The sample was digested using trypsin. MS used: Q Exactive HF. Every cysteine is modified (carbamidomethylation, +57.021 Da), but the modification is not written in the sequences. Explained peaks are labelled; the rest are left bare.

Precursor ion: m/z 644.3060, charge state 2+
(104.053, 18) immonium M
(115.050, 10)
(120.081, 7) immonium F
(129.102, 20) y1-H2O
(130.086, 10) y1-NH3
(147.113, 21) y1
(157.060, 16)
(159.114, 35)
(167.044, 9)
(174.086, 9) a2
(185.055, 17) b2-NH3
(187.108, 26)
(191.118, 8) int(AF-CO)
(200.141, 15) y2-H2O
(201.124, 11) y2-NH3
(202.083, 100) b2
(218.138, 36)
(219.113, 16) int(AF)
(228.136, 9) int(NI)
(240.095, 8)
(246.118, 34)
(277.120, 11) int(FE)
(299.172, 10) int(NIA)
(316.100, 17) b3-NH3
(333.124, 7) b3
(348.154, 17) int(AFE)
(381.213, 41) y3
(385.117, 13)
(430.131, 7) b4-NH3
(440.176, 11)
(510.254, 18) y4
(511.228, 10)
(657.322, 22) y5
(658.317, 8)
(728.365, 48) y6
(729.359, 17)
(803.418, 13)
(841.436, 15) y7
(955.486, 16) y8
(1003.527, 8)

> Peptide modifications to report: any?
No modification to report.

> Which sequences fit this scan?
SNMNIAFEYAK
Conf.: 99%
Competing matches: nothing close

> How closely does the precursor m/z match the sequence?
The expected m/z is 644.3055, making the error +0.7 ppm.

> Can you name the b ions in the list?
b2 and b3.

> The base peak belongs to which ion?
It is b2 at m/z 202.083: the first 2 residues (SN), charge 1+.